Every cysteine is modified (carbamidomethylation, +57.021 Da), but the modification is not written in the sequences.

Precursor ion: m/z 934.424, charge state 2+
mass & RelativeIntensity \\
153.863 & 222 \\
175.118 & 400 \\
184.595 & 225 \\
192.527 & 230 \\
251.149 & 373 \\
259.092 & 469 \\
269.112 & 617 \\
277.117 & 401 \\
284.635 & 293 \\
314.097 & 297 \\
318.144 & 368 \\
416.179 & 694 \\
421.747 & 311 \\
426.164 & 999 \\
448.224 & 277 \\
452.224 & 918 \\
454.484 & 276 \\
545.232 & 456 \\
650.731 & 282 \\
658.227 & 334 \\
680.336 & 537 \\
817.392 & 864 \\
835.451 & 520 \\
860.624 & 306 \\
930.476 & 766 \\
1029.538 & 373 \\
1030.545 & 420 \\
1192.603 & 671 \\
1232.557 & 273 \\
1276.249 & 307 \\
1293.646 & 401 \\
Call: DSEDQTYVLHLDYNR
Chance of being right: 99%
Modified residues: none
Formula: C80H118N22O30
Theoretical neutral mass: 1866.8384 Da
Matched intensity: 46%
Cleavages seen: 8 of 14
Neutral mass: 1866.833 Da
Annotation: y3 452.224; y6 817.392; y7 930.476; y9 1192.603; y5 680.336; y8 13C 1030.545; y10 1293.646; y1 175.118; LH internal 251.149; y8 1029.538; b6-H2O 658.227; b3-H2O 314.097

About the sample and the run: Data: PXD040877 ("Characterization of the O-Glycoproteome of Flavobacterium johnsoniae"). Species: Flavobacterium johnsoniae UW101. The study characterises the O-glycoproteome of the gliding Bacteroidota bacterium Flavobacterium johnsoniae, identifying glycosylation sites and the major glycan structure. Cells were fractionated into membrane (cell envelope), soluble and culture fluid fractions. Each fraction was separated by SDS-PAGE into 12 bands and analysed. The sample: strain: UW101; material: soluble fraction; extract: SDS-PAGE gel bands, trypsin digest. Enzyme: trypsin. The experiment used Orbitrap Fusion Lumos as its mass spectrometer.